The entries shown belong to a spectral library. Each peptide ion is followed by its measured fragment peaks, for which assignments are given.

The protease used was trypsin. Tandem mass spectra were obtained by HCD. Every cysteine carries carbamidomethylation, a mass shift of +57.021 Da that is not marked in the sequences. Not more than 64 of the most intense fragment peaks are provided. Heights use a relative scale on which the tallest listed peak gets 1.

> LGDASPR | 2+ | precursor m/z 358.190
[56.0504, 0.012],[60.0453, 0.012] = imm(S),[60.0566, 0.025],[66.9214, 0.014],[70.0660, 0.070] = imm(P),[72.0816, 0.098],[74.0609, 0.038],[84.0450, 0.035],[84.0816, 0.176],[86.0972, 1.000] = imm(L/I),
[88.0400, 0.011] = imm(D),[101.0716, 0.012],[101.1080, 0.011],[102.0556, 0.017],[110.0718, 0.062],[112.0875, 0.022] = imm(R-NH3),[120.0812, 0.133],[129.1026, 0.134],[130.0866, 0.134],[136.0759, 0.019],
[143.1182, 0.052] = a2+,[147.1130, 0.192],[157.1087, 0.013] = y1-H2O+,[159.0769, 0.013] = internal AS,[171.1130, 0.077] = b2+,[175.1192, 0.050] = y1+,[185.1652, 0.039],[186.1242, 0.013],[213.1600, 0.011],[249.1604, 0.010],
[254.1620, 0.015] = y2-H2O+,[255.1454, 0.078] = y2-NH3+,[260.1977, 0.021],[272.1720, 0.033] = y2+,[286.1388, 0.026] = b3+,[353.2307, 0.019],[410.2526, 0.011],[412.2324, 0.013] = y4-H2O+,[426.2838, 0.010],[430.2413, 0.185] = y4+,
[436.2685, 0.017],[454.2778, 0.049],[523.3398, 0.011],[539.3678, 0.056],[545.2682, 0.112] = y5+,[567.3605, 0.024],[584.2752, 0.012] = y6-H2O+,[602.2899, 0.289] = y6+
Probability correct: 98%

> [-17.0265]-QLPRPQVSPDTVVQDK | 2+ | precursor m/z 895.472
[129.1022, 0.692] = y1-H2O+,[130.0859, 0.419] = y1-NH3+,[136.0759, 0.364],[138.0551, 0.166],[144.4125, 0.140],[147.1126, 0.734] = y1+,[158.5880, 0.146],[170.4203, 0.181],[173.1291, 0.190] = internal TV-CO,[175.1198, 0.334],
[185.0909, 0.202] = internal SP,[200.1407, 0.231] = internal QV-CO,[201.1230, 0.315] = internal TV,[213.0875, 0.457] = internal PD,[216.8775, 0.173],[223.1559, 0.173],[228.1353, 0.501] = internal QV,[236.8195, 0.205],[244.0926, 0.254] = internal QD,[251.1510, 0.295],
[262.1396, 0.826] = y2+,[276.1647, 0.397],[284.1731, 0.235],[284.7770, 0.188],[296.1239, 0.315] = internal PDT-H2O,[313.1544, 0.270],[313.1876, 0.275],[314.1342, 0.225] = internal PDT,[315.0756, 0.302],[352.1632, 0.211],
[372.1871, 0.396] = y3-H2O+,[373.1730, 0.970] = y3-NH3+,[386.1481, 0.468],[390.1983, 0.889] = y3+,[391.1959, 0.234],[415.5519, 0.259],[478.2787, 0.409] = b4+,[489.2673, 0.814] = y4+,[601.8095, 0.275] = b11++,[642.3386, 0.375] = b12-H2O++,
[686.4355, 0.817],[689.3891, 0.357] = y6+,[712.3821, 0.942],[802.4584, 0.349] = b7+,[867.5066, 0.595],[886.9668, 0.507] = precursor-NH3++,[888.4968, 0.499],[889.4907, 1.000] = b8+,[968.5694, 0.352],[1011.5175, 0.633],
[1101.5674, 0.982] = b10+,[1184.6124, 0.332] = b11-H2O+,[1195.6844, 0.650],[1202.6101, 0.722] = b11+,[1260.5740, 0.319],[1273.6885, 0.493] = a12+,[1301.6898, 0.971] = b12+,[1372.7660, 0.808] = a13+,[1400.7551, 0.890] = b13+,[1401.7544, 0.947] = b13+ 13C,
[1530.8477, 0.332],[1643.8435, 0.671] = b15+
Probability correct: 90%